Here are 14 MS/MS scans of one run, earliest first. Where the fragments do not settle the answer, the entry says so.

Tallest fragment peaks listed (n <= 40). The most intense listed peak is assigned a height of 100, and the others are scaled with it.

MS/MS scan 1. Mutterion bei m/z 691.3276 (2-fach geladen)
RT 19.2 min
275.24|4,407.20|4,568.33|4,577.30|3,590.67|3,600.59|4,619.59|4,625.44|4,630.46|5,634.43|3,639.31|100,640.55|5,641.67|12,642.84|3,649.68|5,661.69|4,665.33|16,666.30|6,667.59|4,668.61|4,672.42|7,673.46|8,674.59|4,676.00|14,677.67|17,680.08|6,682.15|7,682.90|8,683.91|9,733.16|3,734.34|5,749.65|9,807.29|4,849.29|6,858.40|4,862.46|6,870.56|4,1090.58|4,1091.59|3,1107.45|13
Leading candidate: YKDIEVDEDQK - 0.90
Mods: none; Calculated mass: 1380.6409 Da; Bond coverage: 4 of 10
Matched peaks:
407.20  b3
634.43  y5
862.46  y7
1107.45  b9

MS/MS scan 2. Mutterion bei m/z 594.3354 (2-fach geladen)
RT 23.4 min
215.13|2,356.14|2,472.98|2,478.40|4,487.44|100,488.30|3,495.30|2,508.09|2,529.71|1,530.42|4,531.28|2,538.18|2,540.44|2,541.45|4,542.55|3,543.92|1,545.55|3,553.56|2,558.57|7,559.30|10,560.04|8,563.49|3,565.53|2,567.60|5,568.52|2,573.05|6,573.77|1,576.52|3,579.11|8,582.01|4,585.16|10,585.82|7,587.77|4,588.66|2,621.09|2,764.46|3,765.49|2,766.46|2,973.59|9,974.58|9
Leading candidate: ITPETTGIISR - 0.95
Mods: none; Calculated mass: 1186.6558 Da; Bond coverage: 3 of 10
Matched peaks:
487.44  y9++
538.18  y10++
545.55  y5
585.16  p-H2O++
973.59  y9

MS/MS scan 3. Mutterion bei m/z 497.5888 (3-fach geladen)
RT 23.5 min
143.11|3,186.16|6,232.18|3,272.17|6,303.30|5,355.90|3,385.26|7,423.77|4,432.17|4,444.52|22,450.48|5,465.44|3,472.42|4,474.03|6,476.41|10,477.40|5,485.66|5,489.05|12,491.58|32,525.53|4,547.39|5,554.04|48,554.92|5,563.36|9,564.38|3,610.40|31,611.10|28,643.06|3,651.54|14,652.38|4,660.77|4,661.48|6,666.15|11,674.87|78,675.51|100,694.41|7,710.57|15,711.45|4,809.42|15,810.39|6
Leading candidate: AAELIM(+15.99)ADIEDKR - 0.99
Mods: oxidation on M6; Calculated mass: 1489.7446 Da; Bond coverage: 7 of 12
Matched peaks:
143.11  b2
272.17  b3
303.30  y2
385.26  b4
423.77  y7++
444.52  y11-H2O+++
491.58  p-H2O+++
547.39  y4
554.04  y9++
610.40  y10++
666.15  y11-H2O++
674.87  y11++
710.57  y12++

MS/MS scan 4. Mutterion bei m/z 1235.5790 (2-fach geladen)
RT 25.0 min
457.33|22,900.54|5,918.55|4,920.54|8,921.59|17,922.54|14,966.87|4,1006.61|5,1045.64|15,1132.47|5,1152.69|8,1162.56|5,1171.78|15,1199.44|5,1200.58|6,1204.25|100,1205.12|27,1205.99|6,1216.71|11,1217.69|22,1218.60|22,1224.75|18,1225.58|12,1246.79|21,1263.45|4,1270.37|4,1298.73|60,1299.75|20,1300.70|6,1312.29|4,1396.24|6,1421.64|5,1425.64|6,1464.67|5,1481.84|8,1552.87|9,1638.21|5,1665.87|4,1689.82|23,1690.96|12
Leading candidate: KGYMTTVHAYTGDQMTLDGPQR - 0.90
Mods: none; Calculated mass: 2469.1417 Da; Bond coverage: 8 of 21
Matched peaks:
457.33  y4
918.55  b8
1045.64  y9
1152.69  b10
1162.56  y21-H2O++
1171.78  y21++
1200.58  y11-NH3
1217.69  y11
1425.64  b13
1464.67  y13-NH3
1481.84  y13
1552.87  y14
1689.82  y15
1690.96  y15 M+1

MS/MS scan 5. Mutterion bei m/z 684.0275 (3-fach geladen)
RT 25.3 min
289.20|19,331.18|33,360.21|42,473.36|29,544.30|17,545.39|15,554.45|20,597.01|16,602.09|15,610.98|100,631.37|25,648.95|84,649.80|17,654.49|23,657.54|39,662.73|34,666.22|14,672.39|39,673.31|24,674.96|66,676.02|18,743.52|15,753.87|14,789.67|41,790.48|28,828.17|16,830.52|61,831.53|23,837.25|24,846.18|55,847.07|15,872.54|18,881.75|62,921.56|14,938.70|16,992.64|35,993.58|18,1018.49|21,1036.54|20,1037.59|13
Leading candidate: VHLTTTDPAGNISAQAIANR - 0.99
Mods: none; Calculated mass: 2049.0603 Da; Bond coverage: 9 of 19
Matched peaks:
289.20  y2
360.21  y3
473.36  y4
544.30  y5
554.45  b11++
610.98  b12++
654.49  b13++ or y6-H2O
672.39  y6
743.52  y7
753.87  b15++
789.67  b16++
830.52  y8
831.53  y8 M+1
846.18  b17++
872.54  b18-H2O++
881.75  b18++
938.70  b19++

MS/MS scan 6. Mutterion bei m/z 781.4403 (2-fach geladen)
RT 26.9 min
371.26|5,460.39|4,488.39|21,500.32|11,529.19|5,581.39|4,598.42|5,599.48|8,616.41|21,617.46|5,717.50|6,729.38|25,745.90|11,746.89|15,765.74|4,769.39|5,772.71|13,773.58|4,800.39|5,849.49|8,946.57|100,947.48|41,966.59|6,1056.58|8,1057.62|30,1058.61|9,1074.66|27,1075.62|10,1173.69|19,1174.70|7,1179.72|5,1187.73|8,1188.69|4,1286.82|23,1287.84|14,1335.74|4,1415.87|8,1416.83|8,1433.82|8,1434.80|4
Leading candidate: KFLVQPGQFAAVEK - 0.99
Mods: none; Calculated mass: 1560.8664 Da; Bond coverage: 7 of 13
Matched peaks:
371.26  b3-H2O
460.39  a4
488.39  b4
500.32  y5-NH3
598.42  b5-H2O
599.48  b5-NH3
616.41  b5
617.46  b5 M+1
717.50  y13++
772.71  p-H2O++
849.49  y8
946.57  y9
947.48  y9 M+1
1056.58  y10-H2O
1057.62  y10-NH3
1058.61  y10-NH3 M+1
1074.66  y10
1075.62  y10 M+1
1173.69  y11
1174.70  y11 M+1
1187.73  b11
1188.69  b11 M+1
1286.82  b12 or y12
1415.87  b13
1433.82  y13
1434.80  y13 M+1

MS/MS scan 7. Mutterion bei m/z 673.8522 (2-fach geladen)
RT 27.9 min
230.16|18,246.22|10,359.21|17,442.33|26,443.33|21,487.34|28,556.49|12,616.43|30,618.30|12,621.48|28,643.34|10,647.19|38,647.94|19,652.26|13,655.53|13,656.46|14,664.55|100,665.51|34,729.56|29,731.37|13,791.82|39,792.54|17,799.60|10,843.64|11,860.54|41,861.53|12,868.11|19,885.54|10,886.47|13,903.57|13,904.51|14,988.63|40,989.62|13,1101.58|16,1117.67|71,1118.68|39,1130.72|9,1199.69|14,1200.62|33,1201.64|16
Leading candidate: TQEQMLEQIVK - 0.99
Mods: none; Calculated mass: 1345.6912 Da; Bond coverage: 7 of 10
Matched peaks:
230.16  b2
246.22  y2
359.21  b3
487.34  y4 or b4
616.43  y5
618.30  b5
664.55  p-H2O++
729.56  y6
731.37  b6
860.54  y7
861.53  y7 M+1
988.63  y8
989.62  y8 M+1
1101.58  b9
1117.67  y9
1118.68  y9 M+1
1200.62  b10
1201.64  b10 M+1

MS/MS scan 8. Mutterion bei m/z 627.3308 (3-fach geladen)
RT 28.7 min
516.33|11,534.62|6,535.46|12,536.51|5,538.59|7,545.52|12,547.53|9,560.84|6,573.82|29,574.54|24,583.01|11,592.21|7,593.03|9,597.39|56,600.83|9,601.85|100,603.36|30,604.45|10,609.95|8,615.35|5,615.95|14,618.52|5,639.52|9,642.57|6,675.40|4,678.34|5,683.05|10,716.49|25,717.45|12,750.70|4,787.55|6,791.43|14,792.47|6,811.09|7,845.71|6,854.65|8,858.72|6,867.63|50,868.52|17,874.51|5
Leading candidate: TAEQTFISQSALSQQIK - 0.99
Mods: none; Calculated mass: 1878.9687 Da; Bond coverage: 11 of 16
Matched peaks:
516.33  y4
545.52  y10++
547.53  b10++
583.01  b11++
601.85  y11++
603.36  y5
604.45  y5 M+1
639.52  b12++
675.40  y12++
678.34  b6
683.05  b13++
716.49  y6
717.45  y6 M+1
787.55  y7
791.43  b7
792.47  b7 M+1
811.09  b15++
854.65  y15++
867.63  b16++
874.51  y8

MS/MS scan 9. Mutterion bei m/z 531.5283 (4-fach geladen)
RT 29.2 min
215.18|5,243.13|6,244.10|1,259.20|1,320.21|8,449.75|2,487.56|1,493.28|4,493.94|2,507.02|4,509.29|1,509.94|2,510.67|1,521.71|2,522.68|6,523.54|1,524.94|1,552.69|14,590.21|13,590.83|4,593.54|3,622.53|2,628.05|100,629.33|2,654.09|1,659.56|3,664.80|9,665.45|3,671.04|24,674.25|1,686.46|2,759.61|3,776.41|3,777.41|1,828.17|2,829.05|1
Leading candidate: LEIIHFNAAEAHLGPYAEK - 0.99
Mods: none; Calculated mass: 2122.0847 Da; Bond coverage: 4 of 18
Matched peaks:
215.18  a2
243.13  b2
552.69  y15+++
590.21  y16+++ or y5-NH3
593.54  y11++
628.05  y17+++
664.80  b12-H2O++ or y18-H2O+++
671.04  y18+++
828.17  y15++

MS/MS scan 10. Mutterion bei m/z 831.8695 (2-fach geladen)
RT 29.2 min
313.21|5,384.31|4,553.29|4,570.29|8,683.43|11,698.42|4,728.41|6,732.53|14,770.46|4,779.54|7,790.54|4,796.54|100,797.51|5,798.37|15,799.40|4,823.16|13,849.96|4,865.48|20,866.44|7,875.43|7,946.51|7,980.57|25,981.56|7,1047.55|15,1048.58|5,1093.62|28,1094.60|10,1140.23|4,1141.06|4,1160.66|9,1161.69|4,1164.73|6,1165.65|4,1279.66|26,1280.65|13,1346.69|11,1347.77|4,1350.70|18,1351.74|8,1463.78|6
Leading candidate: C(+57.02)GVGEITAFDTSDYK - 0.90
Mods: carbamidomethylation on C1; Calculated mass: 1661.7243 Da; Bond coverage: 6 of 14
Matched peaks:
728.41  y6
770.46  b8-H2O
823.16  p-H2O++
875.43  y7
946.51  y8
1047.55  y9
1048.58  y9 M+1
1160.66  y10
1161.69  y10 M+1
1346.69  y12
1347.77  y12 M+1

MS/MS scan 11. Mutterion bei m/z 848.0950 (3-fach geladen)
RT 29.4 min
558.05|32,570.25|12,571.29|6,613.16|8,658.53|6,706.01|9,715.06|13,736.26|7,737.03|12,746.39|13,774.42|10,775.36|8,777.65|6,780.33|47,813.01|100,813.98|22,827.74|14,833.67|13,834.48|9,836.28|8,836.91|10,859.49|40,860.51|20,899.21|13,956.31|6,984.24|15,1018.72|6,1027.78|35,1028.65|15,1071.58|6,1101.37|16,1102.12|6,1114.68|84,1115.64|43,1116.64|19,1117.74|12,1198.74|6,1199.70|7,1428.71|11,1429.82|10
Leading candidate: FGHFSGIIPDGATQPEINTLHYK - 0.75 / FGHFSGIIPDGATQPEINTIHYK - 0.25
The I/L forms fit the peaks equally well.
Matched peaks, taking the likeliest candidate:
558.05  y9++
706.01  b14-H2O++
715.06  b14++
736.26  y13++
746.39  b7
780.33  y21+++
827.74  b16++
833.67  y15-H2O++
859.49  b8
860.51  b8 M+1
899.21  y16++
984.24  y18++
1018.72  y19-H2O++
1027.78  y19++
1071.58  b10
1101.37  y20++
1114.68  y9
1115.64  y9 M+1
1199.70  b12
1428.71  b14
1429.82  b14 M+1

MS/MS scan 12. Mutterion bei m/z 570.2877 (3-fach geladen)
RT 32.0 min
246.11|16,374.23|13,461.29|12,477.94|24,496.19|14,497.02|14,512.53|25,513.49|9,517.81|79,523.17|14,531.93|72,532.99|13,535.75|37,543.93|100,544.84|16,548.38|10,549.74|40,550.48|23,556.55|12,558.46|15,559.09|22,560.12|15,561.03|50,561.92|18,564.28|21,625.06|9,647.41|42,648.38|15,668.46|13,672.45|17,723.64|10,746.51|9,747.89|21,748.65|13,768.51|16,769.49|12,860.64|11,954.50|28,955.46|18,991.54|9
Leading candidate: TETNLLTAFAGESQAR - 0.90
Mods: none; Calculated mass: 1707.8428 Da; Bond coverage: 6 of 15
Matched peaks:
246.11  y2
374.23  y3
461.29  y4
496.19  b9++
531.93  b10++
625.06  b12++
647.41  y6
648.38  y6 M+1
668.46  b13++
672.45  b6
723.64  b14-H2O++
991.54  b9

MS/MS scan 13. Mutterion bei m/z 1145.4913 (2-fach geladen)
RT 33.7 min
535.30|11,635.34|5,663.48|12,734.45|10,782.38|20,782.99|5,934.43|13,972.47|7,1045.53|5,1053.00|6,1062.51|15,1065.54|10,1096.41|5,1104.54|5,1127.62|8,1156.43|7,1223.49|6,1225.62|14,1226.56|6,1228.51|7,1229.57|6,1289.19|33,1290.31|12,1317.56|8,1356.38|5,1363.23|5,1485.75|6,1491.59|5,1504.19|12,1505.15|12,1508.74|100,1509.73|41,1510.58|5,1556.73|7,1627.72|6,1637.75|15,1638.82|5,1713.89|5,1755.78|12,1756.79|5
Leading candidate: FFDDQEPWYQEAAGAC(+57.02)LDK - 0.99
Mods: carbamidomethylation on C16; Calculated mass: 2288.9684 Da; Bond coverage: 9 of 18
Matched peaks:
535.30  y4
635.34  b5-H2O
663.48  y6
734.45  y7
782.38  b6
934.43  y9
1045.53  y10-NH3
1062.51  y10
1065.54  b8
1225.62  y11
1226.56  y11 M+1
1228.51  b9
1229.57  b9 M+1
1485.75  b11
1508.74  y13
1509.73  y13 M+1
1556.73  b12
1627.72  b13
1637.75  y14
1638.82  y14 M+1
1755.78  b15
1756.79  b15 M+1

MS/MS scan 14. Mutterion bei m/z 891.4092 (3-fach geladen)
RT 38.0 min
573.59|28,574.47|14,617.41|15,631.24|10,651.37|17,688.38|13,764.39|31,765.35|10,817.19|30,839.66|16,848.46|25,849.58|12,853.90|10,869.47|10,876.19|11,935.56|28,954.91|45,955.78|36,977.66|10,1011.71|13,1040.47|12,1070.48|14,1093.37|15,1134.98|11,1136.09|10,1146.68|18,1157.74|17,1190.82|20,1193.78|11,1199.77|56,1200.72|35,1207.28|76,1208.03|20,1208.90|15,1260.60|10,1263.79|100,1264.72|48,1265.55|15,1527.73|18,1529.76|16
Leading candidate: IAGDMYIEFNEEDPLSC(+57.02)AEEVIK - 0.90
Mods: carbamidomethylation on C17; Calculated mass: 2671.2033 Da; Bond coverage: 12 of 22
Matched peaks:
573.59  y10++
617.41  y5
631.24  y11++
651.37  b6
688.38  y6
764.39  b7 or b13++
817.19  y14++
848.46  y7
849.58  y7 M+1
869.47  b15++
935.56  y8
954.91  y16++
1011.71  y17++
1040.47  b9
1093.37  y18++ or b19++
1157.74  b20++
1207.28  b21++
1260.60  y11
1263.79  b22++
1527.73  b13

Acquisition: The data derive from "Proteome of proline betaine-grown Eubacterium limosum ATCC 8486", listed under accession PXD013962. The sample is from Eubacterium limosum. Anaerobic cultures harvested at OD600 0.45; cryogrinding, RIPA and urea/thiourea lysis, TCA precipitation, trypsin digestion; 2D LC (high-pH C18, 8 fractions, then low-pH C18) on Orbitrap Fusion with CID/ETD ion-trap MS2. For digestion, trypsin was used. Run on Orbitrap Fusion. Fragments were measured at unit resolution, so match them within 0.5 m/z.